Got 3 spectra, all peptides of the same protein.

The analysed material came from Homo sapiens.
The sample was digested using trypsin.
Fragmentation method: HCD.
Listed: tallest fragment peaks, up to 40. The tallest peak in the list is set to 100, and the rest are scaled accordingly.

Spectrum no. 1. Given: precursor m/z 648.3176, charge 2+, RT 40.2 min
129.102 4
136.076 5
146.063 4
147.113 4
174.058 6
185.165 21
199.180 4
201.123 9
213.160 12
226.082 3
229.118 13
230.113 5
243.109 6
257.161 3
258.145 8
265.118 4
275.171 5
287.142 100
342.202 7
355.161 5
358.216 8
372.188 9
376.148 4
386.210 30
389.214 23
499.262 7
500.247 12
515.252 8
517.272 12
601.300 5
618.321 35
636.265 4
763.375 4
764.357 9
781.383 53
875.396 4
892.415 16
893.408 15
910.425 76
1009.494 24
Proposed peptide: (+42.01)-MLVEYTQNQK 0.99
Peaks accounted for: y1-H2O at 129.102 | immonium Y at 136.076 | a1 at 146.063 | y1 at 147.113 | b1 at 174.058 | int(LV-CO) at 185.165 | int(VE-CO) at 201.123 | int(LV) at 213.160 | int(VE) at 229.118 | int(TQ) at 230.113 | int(QN) at 243.109 | y2-H2O at 257.161 | y2-NH3 at 258.145 | int(YT) at 265.118 | y2 at 275.171 | b2 at 287.142 | int(LVE) at 342.202 | a3 at 358.216 | y3-NH3 at 372.188 | b3 at 386.210 | y3 at 389.214 | y4-H2O at 499.262 | y4-NH3 at 500.247 | b4 at 515.252 | y4 at 517.272 | y5 at 618.321 | y6-H2O at 763.375 | y6-NH3 at 764.357 | y6 at 781.383 | y7-H2O at 892.415 | y7 at 910.425 | y8 at 1009.494

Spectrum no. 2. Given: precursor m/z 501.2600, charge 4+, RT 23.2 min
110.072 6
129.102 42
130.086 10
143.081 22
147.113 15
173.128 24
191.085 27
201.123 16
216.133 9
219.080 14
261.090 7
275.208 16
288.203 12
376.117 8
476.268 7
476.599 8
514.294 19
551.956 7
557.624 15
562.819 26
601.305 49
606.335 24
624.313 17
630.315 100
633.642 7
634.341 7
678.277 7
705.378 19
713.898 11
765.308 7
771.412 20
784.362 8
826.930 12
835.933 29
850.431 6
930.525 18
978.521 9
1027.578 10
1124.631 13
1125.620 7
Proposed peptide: LSMEDSKSPPPKATEEKK 0.99
Peaks accounted for: y1-H2O at 129.102 | y1-NH3 at 130.086 | y1 at 147.113 | a2 at 173.128 | int(SM-CO) at 191.085 | b2 at 201.123 | int(SK) at 216.133 | int(SM) at 219.080 | int(ME) at 261.090 | y2 at 275.208 | int(MED) at 376.117 | y13^3 at 476.268 | y13^3 isotope at 476.599 | y9^2 at 514.294 | y15^3 at 557.624 | y10^2 at 562.819 | y16^3 at 601.305 | y11^2 at 606.335 | y17^3 at 630.315 | y5 at 634.341 | y6 at 705.378 | y13^2 at 713.898 | y14^2 at 771.412 | y15-H2O^2 at 826.930 | y15^2 at 835.933 | y8 at 930.525 | y9 at 1027.578 | y10 at 1124.631

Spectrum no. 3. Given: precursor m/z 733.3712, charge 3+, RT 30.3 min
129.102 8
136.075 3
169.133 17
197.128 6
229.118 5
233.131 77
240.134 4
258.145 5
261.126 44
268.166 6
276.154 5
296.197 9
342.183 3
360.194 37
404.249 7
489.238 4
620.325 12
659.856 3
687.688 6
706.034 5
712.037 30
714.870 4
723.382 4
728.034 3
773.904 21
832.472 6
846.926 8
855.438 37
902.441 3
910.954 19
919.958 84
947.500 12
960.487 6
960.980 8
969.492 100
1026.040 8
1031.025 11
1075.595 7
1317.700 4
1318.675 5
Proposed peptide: M(+15.99)LVEYTQNQKDVLSEKEK 0.99
Peaks accounted for: y1-H2O at 129.102 | immonium Y at 136.075 | b2-CH4SO at 197.128 | int(VE) at 229.118 | a2 at 233.131 | y2-H2O at 258.145 | b2 at 261.126 | y2 at 276.154 | b3-CH4SO at 296.197 | b3-H2O at 342.183 | b3 at 360.194 | y3 at 404.249 | b4 at 489.238 | y5 at 620.325 | prec-CH4SO^3 at 712.037 | y12-NH3^2 at 714.870 | y12^2 at 723.382 | y13^2 at 773.904 | y7 at 832.472 | y14-NH3^2 at 846.926 | y14^2 at 855.438 | y15-H2O^2 at 910.954 | y15^2 at 919.958 | y8 at 947.500 | y16-H2O^2 at 960.487 | y16-NH3^2 at 960.980 | y16^2 at 969.492 | y17^2 at 1026.040 | y9 at 1075.595 | y11 at 1317.700

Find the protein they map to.
Regulation of nuclear pre-mRNA domain-containing protein 1B (RPRD1B, Q9NQG5).

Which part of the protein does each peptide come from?
LSMEDSKSPPPKATEEKK (127-144), MLVEYTQNQK (257-266), MLVEYTQNQKDVLSEKEK (257-274).

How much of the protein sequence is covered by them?
36/326 residues (11%).